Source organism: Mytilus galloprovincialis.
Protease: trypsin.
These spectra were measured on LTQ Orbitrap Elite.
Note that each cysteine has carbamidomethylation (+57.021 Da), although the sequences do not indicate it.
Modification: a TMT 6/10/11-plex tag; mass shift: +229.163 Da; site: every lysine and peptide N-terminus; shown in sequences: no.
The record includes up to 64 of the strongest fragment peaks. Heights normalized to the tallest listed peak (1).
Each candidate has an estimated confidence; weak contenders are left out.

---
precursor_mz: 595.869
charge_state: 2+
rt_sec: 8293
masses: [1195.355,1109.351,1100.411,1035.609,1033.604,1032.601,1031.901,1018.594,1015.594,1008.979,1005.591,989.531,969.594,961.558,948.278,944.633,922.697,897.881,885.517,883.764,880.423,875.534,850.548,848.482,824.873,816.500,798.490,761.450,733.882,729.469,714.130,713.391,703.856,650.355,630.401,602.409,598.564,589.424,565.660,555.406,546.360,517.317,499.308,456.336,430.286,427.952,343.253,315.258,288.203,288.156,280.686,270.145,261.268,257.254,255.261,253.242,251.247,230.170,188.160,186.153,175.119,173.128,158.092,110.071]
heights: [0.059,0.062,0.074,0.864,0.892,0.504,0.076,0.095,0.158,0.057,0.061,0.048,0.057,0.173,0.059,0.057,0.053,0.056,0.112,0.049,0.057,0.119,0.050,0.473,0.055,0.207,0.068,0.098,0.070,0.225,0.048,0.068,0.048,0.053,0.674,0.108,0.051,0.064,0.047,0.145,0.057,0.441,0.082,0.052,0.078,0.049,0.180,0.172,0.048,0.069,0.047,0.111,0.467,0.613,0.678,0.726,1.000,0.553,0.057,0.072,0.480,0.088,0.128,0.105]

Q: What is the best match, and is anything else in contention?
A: LSSIVSSLR
Confidence: confident

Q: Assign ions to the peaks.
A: 175.119 (y1); 288.203 (y2); 761.450 (y7); 848.482 (y8); 343.253 (b1); 430.286 (b2); 517.317 (b3); 630.401 (b4); 729.469 (b5); 816.500 (b6); 158.092 (y1-NH3); 499.308 (b3-H2O); 798.490 (b6-H2O); 885.517 (b7-H2O); 315.258 (a1); 602.409 (a4); 270.145 (int(SSI-H2O)); 288.156 (int(SSI)); 230.170 (intact tag)

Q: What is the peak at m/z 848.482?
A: The peak at m/z 848.482 is the ion y8, which here means the last 8 residues (SSIVSSLR), charge 1+.